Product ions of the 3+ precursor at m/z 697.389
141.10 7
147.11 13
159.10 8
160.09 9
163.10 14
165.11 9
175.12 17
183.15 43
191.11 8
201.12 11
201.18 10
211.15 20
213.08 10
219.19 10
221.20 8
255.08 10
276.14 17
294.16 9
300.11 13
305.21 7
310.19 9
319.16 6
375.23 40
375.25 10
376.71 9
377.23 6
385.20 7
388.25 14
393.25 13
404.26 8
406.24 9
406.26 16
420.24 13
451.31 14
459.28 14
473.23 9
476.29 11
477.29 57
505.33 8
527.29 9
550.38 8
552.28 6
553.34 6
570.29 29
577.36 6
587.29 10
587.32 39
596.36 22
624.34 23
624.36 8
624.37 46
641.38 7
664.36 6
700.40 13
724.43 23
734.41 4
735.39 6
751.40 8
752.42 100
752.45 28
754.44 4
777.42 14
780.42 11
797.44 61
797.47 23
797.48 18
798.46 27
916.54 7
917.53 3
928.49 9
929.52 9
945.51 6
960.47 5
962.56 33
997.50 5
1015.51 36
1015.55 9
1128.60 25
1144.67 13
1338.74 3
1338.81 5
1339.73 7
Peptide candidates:
  [iTRAQ8plex]-TAFQPLLSMPLPDSIR: secure
PTMs: an iTRAQ 8-plex tag on the N-terminus | Intensity explained: 50% | Source protein: DUF515 domain-containing protein (TEU_02595, A0A097QS71) | Neutral mass: 2089.145 Da | Residues whose order the peaks leave open: P5-L6, P12-D13, S14-I15
Identified fragments:
175.12 → y1
201.12 → internal LS
294.16 → y5²⁺
375.23 → y3
406.26 → b1
459.28 → b2-H2O
473.23 → y4-NH3
477.29 → b2
570.29 → y5-NH3
587.32 → y5
624.37 → b3
700.40 → y6
724.43 → a4
734.41 → b4-H2O
735.39 → b4-NH3
752.42 → b4
780.42 → y7-NH3
797.44 → y7
928.49 → y8
962.56 → b6
997.50 → y9-H2O
1015.51 → y9
1128.60 → y10
1144.67 → b8-H2O
1338.74 → y12

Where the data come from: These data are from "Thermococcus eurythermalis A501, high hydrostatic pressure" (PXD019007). The origin of the sample is Thermococcus eurythermalis. The sample: strain: A501; material: cells; medium: Thermococcales rich medium; genome: CP008887-CP008888. Proteins were cut into peptides with trypsin. What were the spectra measured on? TripleTOF 5600.